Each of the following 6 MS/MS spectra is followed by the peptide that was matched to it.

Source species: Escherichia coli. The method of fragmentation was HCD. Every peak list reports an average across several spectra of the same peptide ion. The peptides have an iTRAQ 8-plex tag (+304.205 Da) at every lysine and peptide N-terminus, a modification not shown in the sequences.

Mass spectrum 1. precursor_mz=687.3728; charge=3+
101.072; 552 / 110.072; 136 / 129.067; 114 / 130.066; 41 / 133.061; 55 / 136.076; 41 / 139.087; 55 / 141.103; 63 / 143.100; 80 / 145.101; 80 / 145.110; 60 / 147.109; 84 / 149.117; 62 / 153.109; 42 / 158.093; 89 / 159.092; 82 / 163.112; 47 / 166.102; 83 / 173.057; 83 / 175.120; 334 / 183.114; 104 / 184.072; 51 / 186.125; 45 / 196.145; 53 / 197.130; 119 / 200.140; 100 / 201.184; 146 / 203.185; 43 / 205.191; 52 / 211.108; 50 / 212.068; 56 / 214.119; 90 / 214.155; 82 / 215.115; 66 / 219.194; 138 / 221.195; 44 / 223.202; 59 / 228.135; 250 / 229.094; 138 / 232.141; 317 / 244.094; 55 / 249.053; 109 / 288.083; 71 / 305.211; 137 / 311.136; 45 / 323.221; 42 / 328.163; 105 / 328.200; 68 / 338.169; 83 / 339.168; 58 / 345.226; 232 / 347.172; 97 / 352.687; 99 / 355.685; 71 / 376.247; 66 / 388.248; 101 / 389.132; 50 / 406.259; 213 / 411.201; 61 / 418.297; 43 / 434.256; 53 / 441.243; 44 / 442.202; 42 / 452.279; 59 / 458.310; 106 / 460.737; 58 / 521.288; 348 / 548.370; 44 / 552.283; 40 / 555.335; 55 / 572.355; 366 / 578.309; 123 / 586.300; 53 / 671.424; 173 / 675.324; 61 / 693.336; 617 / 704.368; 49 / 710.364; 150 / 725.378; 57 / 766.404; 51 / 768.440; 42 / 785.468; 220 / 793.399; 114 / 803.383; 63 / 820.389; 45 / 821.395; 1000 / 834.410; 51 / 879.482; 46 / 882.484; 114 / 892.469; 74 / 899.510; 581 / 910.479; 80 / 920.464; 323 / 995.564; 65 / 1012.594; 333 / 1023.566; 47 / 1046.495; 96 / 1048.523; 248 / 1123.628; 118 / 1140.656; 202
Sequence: TDGDQVQINNVNILGR 99%
Fragment matches: y1 (175.120), y2 (232.141), y3 (345.226), y4 (458.310), y5 (572.355), y6 (671.424), y7 (785.468), y8 (899.510), y9 (1012.594), y10 (1140.656), y15+++ (552.283), b1 (406.259), b2 (521.288), b3 (578.309), b4 (693.336), b5 (821.395), b6 (920.464), b7 (1048.523), y1-NH3 (158.093), y2-NH3 (215.115), y3-NH3 (328.200), y5-NH3 (555.335), y7-NH3 (768.440), y8-NH3 (882.484), y9-NH3 (995.564), y10-NH3 (1123.628), b4-H2O (675.324), b5-H2O (803.383), a5 (793.399), a6 (892.469), DG internal (173.057), NV-CO internal (186.125), QV-CO internal (200.140), NV internal (214.119), QV internal (228.135), NN internal (229.094), DQ internal (244.094), DGD internal (288.083), NNV internal (328.163), INNV internal (441.243), NNVN internal (442.202), imm. Q (101.072), whole tag (305.211)

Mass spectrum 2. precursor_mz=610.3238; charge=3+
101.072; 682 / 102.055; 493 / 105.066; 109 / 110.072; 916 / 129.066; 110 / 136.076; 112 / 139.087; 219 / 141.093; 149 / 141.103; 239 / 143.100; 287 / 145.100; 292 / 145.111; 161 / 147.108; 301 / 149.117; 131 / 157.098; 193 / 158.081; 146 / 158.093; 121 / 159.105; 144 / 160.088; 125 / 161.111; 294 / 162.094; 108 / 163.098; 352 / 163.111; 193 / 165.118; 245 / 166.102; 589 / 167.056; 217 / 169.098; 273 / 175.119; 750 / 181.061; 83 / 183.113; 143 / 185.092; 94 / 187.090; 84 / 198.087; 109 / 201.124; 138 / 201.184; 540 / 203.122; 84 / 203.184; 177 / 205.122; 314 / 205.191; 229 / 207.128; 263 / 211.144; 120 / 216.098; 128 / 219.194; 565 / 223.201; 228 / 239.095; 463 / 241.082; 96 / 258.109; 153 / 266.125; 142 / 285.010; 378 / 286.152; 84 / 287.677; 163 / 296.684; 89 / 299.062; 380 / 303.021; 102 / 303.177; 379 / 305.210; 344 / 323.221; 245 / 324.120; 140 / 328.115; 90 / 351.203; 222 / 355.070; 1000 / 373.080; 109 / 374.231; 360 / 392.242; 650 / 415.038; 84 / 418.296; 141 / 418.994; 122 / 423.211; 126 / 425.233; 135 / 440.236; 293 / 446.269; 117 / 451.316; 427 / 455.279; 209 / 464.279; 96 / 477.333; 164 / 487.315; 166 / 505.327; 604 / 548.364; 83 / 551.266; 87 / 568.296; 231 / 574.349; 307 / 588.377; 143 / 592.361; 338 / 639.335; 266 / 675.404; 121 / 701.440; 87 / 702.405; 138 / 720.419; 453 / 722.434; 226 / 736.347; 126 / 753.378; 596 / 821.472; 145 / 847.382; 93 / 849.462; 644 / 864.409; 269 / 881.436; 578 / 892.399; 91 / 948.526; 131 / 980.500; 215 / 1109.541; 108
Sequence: SLSQEVQNAQHQR 99%
Fragment matches: y1 (175.119), y2 (303.177), y3 (440.236), y4 (568.296), y5 (639.335), y6 (753.378), y7 (881.436), y8 (980.500), y9 (1109.541), b1 (392.242), b2 (505.327), b3 (592.361), b4 (720.419), b5 (849.462), b6 (948.526), y1-NH3 (158.093), y2-NH3 (286.152), y3-NH3 (423.211), y4-NH3 (551.266), y6-NH3 (736.347), y7-NH3 (864.409), b2-H2O (487.315), b3-H2O (574.349), b4-H2O (702.405), a2 (477.333), a5 (821.472), imm. Q (101.072), imm. E (102.055), imm. H (110.072), whole tag (305.210)

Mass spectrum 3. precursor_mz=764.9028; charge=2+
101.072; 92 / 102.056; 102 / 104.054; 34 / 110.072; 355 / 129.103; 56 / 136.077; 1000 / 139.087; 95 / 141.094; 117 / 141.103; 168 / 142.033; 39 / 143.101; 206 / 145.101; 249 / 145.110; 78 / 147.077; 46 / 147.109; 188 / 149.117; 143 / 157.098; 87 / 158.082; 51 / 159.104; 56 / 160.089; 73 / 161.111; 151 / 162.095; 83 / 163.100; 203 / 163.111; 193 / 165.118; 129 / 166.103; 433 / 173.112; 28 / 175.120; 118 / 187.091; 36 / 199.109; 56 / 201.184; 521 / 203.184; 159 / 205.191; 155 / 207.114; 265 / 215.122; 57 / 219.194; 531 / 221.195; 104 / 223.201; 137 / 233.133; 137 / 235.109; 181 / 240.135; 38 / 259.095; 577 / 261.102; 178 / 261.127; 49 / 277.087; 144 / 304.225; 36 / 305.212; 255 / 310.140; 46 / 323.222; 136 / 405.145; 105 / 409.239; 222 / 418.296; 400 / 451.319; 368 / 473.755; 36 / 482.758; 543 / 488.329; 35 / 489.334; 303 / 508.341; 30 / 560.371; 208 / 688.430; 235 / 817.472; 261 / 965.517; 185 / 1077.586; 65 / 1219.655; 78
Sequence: LAAQEM[+15.9949]LAAYAG 99%
Fragment matches: y2 (147.077), y3 (310.140), b1 (418.296), b2 (489.334), b3 (560.371), b4 (688.430), b5 (817.472), b7 (1077.586), b9 (1219.655), QEM[+15.9949] internal (405.145), imm. Q (101.072), imm. E (102.056), imm. M (104.054), imm. Y (136.077), whole tag (305.212)

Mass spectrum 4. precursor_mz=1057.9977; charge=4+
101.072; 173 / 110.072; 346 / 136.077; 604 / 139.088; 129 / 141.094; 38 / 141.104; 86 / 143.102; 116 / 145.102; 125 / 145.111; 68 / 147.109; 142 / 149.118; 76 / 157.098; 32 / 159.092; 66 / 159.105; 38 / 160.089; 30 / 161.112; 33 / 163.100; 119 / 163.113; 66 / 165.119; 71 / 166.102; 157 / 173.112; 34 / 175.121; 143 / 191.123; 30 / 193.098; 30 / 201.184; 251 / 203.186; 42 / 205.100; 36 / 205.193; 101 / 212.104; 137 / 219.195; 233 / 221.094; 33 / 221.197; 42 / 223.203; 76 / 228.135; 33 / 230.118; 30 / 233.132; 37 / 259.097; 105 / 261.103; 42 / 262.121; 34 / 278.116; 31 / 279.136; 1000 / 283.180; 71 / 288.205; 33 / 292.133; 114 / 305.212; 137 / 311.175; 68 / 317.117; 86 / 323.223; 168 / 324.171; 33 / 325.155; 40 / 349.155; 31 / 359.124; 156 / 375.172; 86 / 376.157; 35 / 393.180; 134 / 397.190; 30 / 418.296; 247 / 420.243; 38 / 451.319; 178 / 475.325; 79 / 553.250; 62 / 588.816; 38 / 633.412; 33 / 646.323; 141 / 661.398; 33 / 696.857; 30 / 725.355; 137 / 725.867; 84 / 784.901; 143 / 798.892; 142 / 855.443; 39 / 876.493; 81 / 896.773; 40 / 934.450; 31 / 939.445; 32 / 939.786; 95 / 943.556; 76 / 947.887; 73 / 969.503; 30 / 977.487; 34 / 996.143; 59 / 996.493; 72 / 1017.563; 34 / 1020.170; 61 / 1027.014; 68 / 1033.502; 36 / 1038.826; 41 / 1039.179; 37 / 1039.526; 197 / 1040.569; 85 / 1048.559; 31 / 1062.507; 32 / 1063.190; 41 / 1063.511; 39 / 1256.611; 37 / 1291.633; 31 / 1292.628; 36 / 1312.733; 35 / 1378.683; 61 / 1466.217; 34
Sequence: LGWSQYHDTGFIDNNGPTHENQLGAGAFGGYQVNPY 99%
Fragment matches: y2 (279.136), y3 (393.180), b1 (418.296), b2 (475.325), b3 (661.398), b5 (876.493), b6 (1039.526), b7++ (588.816), b8 (1291.633), b8++ (646.323), b9++ (696.857), b10++ (725.355), b11++ (798.892), b12++ (855.443), b15++ (1027.014), b21+++ (896.773), b22+++ (939.445), b24+++ (996.143), b26+++ (1038.826), b27+++ (1062.507), y3-H2O (375.172), y3-NH3 (376.157), a3 (633.412), FGG internal (262.121), GGY internal (278.116), VNP internal (311.175), GYQ internal (349.155), imm. Q (101.072), imm. H (110.072), imm. Y (136.077), imm. W (159.092), whole tag (305.212), b10++ isotope (725.867), b22+++ isotope (939.786), b24+++ isotope (996.493), b8 isotope (1292.628)

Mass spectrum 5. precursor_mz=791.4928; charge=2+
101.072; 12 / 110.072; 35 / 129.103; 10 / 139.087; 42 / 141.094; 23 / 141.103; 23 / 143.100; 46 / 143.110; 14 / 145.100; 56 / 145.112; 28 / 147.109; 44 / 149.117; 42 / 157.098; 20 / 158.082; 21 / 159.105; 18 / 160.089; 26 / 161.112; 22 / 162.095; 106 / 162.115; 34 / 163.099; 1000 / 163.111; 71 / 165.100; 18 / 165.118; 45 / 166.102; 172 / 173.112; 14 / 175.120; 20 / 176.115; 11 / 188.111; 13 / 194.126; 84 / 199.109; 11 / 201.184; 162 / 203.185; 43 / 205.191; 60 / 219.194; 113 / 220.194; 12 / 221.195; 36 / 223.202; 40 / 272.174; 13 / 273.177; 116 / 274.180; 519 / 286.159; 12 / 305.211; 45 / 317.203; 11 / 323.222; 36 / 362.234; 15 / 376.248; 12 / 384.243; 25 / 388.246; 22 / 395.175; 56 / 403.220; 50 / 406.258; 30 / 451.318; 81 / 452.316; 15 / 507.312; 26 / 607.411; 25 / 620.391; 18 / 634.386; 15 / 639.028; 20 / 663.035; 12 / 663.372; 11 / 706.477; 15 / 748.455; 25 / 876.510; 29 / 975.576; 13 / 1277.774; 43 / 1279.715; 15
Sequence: TTLQQVGVK 90%
Fragment matches: y1 (451.318), y3 (607.411), y4 (706.477), b1 (406.258), b2 (507.312), b3 (620.391), b4 (748.455), b5 (876.510), b6 (975.576), imm. Q (101.072), whole tag (305.211), y1 isotope (452.316)

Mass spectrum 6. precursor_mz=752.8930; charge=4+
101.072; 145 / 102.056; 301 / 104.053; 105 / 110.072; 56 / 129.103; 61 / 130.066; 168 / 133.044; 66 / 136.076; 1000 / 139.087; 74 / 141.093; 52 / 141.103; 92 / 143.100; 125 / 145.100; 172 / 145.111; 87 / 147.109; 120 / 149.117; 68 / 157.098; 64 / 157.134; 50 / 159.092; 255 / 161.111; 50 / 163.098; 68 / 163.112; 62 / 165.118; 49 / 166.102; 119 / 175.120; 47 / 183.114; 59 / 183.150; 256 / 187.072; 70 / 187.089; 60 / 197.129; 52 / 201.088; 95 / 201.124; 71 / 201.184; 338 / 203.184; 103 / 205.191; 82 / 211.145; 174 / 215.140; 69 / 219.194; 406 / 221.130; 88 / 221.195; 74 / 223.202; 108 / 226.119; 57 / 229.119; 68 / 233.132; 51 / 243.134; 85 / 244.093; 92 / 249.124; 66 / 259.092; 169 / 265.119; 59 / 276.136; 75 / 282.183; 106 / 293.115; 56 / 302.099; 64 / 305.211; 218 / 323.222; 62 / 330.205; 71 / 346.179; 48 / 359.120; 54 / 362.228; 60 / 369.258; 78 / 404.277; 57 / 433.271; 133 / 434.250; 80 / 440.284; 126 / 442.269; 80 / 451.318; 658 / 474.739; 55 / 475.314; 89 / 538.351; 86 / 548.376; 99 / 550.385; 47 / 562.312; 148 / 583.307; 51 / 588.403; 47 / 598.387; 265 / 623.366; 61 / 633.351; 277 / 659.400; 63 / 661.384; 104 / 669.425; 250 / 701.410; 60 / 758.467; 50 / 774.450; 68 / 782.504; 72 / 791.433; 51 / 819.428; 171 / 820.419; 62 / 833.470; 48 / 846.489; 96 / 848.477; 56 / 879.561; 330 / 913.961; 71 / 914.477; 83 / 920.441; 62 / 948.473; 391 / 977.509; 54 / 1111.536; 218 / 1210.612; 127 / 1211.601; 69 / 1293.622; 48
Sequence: QEAWEYVTFQDDAELPLAFK 99%
Fragment matches: y1 (451.318), y2 (598.387), y3 (669.425), y4 (782.504), y5 (879.561), y5++ (440.284), b1 (433.271), b2 (562.312), b3 (633.351), b4 (819.428), b5 (948.473), b6 (1111.536), b7 (1210.612), a4 (791.433), PLA internal (282.183), DDA internal (302.099), QDD internal (359.120), imm. Q (101.072), imm. E (102.056), imm. Y (136.076), imm. W (159.092), whole tag (305.211), b4 isotope (820.419), b7 isotope (1211.601)